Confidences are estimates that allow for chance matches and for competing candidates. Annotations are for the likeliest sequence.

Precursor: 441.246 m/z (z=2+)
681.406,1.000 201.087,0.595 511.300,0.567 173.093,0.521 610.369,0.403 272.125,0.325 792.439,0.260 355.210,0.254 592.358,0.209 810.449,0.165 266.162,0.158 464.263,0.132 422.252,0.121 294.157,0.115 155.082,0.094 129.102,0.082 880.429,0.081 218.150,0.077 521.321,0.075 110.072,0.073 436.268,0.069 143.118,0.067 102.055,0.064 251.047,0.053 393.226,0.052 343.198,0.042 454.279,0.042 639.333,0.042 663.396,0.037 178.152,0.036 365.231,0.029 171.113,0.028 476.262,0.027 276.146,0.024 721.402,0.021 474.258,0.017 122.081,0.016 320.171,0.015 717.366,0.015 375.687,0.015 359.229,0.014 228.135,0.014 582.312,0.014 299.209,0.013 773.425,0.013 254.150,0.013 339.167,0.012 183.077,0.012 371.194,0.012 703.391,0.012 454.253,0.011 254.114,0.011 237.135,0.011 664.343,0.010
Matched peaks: y2 (218.150); y3 (355.210); y4 (454.279); y5 (511.300); y6 (610.369); y7 (681.406); y8 (810.449); b2 (201.087); b3 (272.125); b4 (371.194); b7 (664.343); b8 (792.439); y4-H2O (436.268); b2-H2O (183.077); b3-H2O (254.114); a2 (173.093); a4 (343.198); int. AV-CO (143.118); int. AV (171.113); int. AVG (228.135); int. VH (237.135); int. HK (266.162); int. GVH (294.157); int. VHK (365.231); int. VGVH (393.226); int. GVHK (422.252); immonium E (102.055); immonium H (110.072)
Putative peptide: AEAVGVHKA [99%]
Modifications: none; Chemical formula: C38H64N12O12; Calculated monoisotopic mass: 880.4767 Da; Backbone bonds with an ion: 8 of 8; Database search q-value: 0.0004; From protein: Protein ELFN1 (ELFN1, P0C7U0); Position in protein: 654-662; Residues whose order the peaks leave open: none

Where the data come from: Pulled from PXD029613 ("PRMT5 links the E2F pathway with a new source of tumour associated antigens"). The sample was prepared from Homo sapiens. Sample details: strain: HCT116; material: colon cancer cells. The spectra come from peptides that were not subjected to protease digestion. Mass spectrometer: Orbitrap Fusion Lumos.